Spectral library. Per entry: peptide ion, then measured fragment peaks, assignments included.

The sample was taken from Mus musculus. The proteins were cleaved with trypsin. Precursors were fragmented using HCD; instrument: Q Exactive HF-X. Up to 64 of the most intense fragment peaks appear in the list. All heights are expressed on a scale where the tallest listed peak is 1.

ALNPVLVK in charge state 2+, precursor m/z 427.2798
110.07 <0.26>,
120.08 <1.00>,
129.10 <0.10> = y1-H2O,
130.09 <0.05> = y1-NH3,
131.08 <0.35>,
136.08 <0.06>,
141.10 <0.07>,
147.11 <0.12> = y1,
157.13 <0.58> = a2,
159.08 <0.10>,
166.06 <0.07>,
173.13 <0.06>,
175.12 <0.07>,
183.11 <0.10>,
185.13 <0.19> = b2,
185.17 <0.45>,
187.07 <0.06>,
197.13 <0.05>,
201.12 <0.05>,
213.16 <0.08>,
233.17 <0.20>,
235.12 <0.28>,
246.18 <0.06> = y2,
254.15 <0.09>,
257.14 <0.07>,
278.18 <0.09>,
285.13 <0.15>,
289.16 <0.05>,
294.66 <0.07>,
310.21 <0.07>,
311.17 <0.08>,
318.19 <0.05>,
345.21 <0.26>,
347.14 <0.08>,
359.27 <0.07> = y3,
368.23 <0.04>,
377.23 <0.09>,
382.19 <0.08>,
390.21 <0.06>,
414.20 <0.08>,
414.54 <0.06>,
424.26 <0.08>,
430.21 <0.05>,
446.56 <0.16>,
446.89 <0.08>,
479.24 <0.05>,
503.75 <0.06>,
518.27 <0.05>,
555.38 <0.25> = y5,
556.39 <0.07>,
572.28 <0.26>,
575.29 <0.24>,
577.27 <0.05>,
592.31 <0.22>,
616.30 <0.08>,
620.80 <0.34>,
656.41 <0.05>,
669.33 <0.33>,
669.44 <0.24> = y6,
705.41 <0.05>,
706.39 <0.06>,
707.38 <0.09>,
722.36 <0.21>,
859.42 <0.25>
P(correct): 99%

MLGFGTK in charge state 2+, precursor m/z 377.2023
102.06 <0.03>,
104.05 <0.57> = immonium M,
110.07 <0.08>,
120.08 <0.45> = immonium F,
129.10 <0.33> = y1-H2O,
130.09 <0.07> = y1-NH3,
136.06 <0.07>,
136.08 <0.04>,
143.12 <0.15>,
145.10 <0.04>,
147.11 <0.16> = y1,
157.13 <0.06>,
169.13 <0.02>,
172.12 <0.32>,
173.09 <0.03>,
175.12 <0.08>,
177.10 <0.04> = internal GF-CO,
185.17 <0.04>,
187.12 <0.02>,
198.12 <0.02>,
205.10 <0.05> = internal GF,
208.07 <0.02>,
211.14 <0.02>,
213.16 <0.02>,
216.13 <0.04>,
216.29 <0.05>,
217.14 <1.00> = a2,
221.11 <0.03>,
225.10 <0.07>,
230.15 <0.02> = y2-H2O,
233.17 <0.10>,
245.13 <0.09> = b2,
248.16 <0.10> = y2,
262.12 <0.05> = internal GFG,
274.19 <0.02>,
287.17 <0.03> = y3-H2O,
303.91 <0.02>,
303.95 <0.03>,
304.18 <0.09>,
305.18 <0.19> = y3,
316.68 <0.02>,
318.15 <0.02>,
324.17 <0.04>,
345.16 <0.02>,
353.20 <0.04>,
358.21 <0.02>,
363.16 <0.05> = internal GFGT,
365.22 <0.03>,
422.75 <0.02>,
441.22 <0.06>,
452.24 <0.06>,
453.25 <0.02>,
458.24 <0.02>,
469.22 <0.03>,
473.27 <0.02>,
474.23 <0.04>,
491.26 <0.04> = y5-H2O,
509.27 <0.85> = y5,
575.36 <0.14>,
604.34 <0.04> = y6-H2O,
622.36 <0.51> = y6,
632.33 <0.04>,
644.41 <0.03>,
773.45 <0.03>
P(correct): 99%